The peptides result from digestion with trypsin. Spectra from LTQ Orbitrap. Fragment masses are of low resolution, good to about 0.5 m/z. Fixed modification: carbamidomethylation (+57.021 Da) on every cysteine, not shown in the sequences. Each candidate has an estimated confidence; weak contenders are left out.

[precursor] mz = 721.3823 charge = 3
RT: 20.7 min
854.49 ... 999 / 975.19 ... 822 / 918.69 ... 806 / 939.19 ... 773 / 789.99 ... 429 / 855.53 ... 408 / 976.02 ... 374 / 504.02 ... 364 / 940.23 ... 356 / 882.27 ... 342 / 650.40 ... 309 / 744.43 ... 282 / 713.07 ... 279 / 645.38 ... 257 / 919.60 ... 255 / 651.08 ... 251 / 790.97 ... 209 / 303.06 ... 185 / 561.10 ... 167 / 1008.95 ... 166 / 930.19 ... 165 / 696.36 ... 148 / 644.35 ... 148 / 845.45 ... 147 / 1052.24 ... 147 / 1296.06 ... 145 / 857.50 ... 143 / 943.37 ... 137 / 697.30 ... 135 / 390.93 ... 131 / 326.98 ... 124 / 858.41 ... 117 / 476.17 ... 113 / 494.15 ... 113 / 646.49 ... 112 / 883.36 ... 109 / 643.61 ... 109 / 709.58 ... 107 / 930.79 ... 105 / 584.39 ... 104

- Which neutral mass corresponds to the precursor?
  With 1.00728 as the proton mass, (m/z − 1.00728) × 3 = 2161.125 Da.

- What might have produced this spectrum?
  NVLKEGETMTAMIVNIDRK
Estimated confidence: 0.99
Runners-up: nothing close

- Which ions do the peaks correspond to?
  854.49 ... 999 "y15 2+" / 975.19 ... 822 "y17 2+" / 918.69 ... 806 "y16 2+" / 939.19 ... 773 "n/a" / 789.99 ... 429 "y14 2+" / 855.53 ... 408 "n/a" / 976.02 ... 374 "n/a" / 504.02 ... 364 "n/a" / 940.23 ... 356 "n/a" / 882.27 ... 342 "n/a" / 650.40 ... 309 "y17 3+" / 744.43 ... 282 "y6" / 713.07 ... 279 "n/a" / 645.38 ... 257 "y5" / 919.60 ... 255 "n/a" / 651.08 ... 251 "n/a" / 790.97 ... 209 "n/a" / 303.06 ... 185 "y2" / 561.10 ... 167 "n/a" / 1008.95 ... 166 "b18 2+" / 930.19 ... 165 "n/a" / 696.36 ... 148 "n/a" / 644.35 ... 148 "b12-H2O 2+ or y17-H2O 3+" / 845.45 ... 147 "y15-H2O 2+" / 1052.24 ... 147 "n/a" / 1296.06 ... 145 "n/a" / 857.50 ... 143 "y7" / 943.37 ... 137 "n/a" / 697.30 ... 135 "n/a" / 390.93 ... 131 "n/a" / 326.98 ... 124 "b3" / 858.41 ... 117 "n/a" / 476.17 ... 113 "n/a" / 494.15 ... 113 "n/a" / 646.49 ... 112 "n/a" / 883.36 ... 109 "n/a" / 643.61 ... 109 "n/a" / 709.58 ... 107 "n/a" / 930.79 ... 105 "b17 2+" / 584.39 ... 104 "b5"

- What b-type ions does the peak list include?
  b3, b5, b17 and b18.

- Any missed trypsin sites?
  Yes: after K4 and R18 (2 in all).

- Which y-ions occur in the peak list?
  y2, y5, y6, y7, y14, y15, y16 and y17.

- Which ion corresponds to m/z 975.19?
  m/z 975.19 is labelled y17 2+, which refers to the last 17 residues (LKEGETMTAMIVNIDRK), charge 2+.